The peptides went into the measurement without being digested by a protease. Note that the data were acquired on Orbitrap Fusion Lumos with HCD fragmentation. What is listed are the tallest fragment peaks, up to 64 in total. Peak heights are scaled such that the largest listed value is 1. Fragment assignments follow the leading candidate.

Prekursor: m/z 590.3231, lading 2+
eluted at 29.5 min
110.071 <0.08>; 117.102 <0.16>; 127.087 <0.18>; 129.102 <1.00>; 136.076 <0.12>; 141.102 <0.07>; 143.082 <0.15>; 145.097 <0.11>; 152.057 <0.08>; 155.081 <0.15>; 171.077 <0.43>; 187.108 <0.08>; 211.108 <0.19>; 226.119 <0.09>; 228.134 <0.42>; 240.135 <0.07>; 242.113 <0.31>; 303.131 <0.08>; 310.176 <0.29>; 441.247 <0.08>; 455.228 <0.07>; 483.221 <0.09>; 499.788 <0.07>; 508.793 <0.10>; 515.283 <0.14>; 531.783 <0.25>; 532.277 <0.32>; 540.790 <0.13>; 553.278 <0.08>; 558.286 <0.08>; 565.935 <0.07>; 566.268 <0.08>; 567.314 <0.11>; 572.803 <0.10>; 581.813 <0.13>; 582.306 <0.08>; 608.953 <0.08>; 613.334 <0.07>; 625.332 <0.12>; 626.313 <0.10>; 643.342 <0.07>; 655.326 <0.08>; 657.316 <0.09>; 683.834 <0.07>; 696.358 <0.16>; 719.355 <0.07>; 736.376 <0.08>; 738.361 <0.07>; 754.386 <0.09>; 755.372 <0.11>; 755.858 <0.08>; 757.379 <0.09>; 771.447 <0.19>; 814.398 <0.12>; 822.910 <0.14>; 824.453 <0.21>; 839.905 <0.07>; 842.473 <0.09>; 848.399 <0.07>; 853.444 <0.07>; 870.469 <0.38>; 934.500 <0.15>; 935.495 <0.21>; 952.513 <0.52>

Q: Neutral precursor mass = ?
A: Result 1178.632 Da; calc: (m/z − 1.00728) × 2.

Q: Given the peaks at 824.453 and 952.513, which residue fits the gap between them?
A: Observed difference: 128.060. Matching residue: glutamine (Q). Residue mass: 128.059.

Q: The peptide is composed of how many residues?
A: Number of residues: 10.

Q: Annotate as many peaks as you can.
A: y2 +KY (310.176) | y5 +SGL (567.314) | y6 +E (696.358) | y7 +K (824.453) | y8 +Q (952.513) | y9++ +Q (540.790) | b2 +VQ (228.134) | b5 +QKE (613.334) | b7 +SG (757.379) | b8 +L (870.469) | b9++ +K (499.788) | y8-H2O (934.500) | y8-NH3 (935.495) | y9-H2O++ (531.783) | y9-NH3++ (532.277) | b2-NH3 (211.108) | b8-NH3 (853.444) | a8 (842.473) | precursor-NH3++ (581.813) | immonium Y (136.076)

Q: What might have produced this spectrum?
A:
#1 VQQKESGLKY (almost certain, 99%)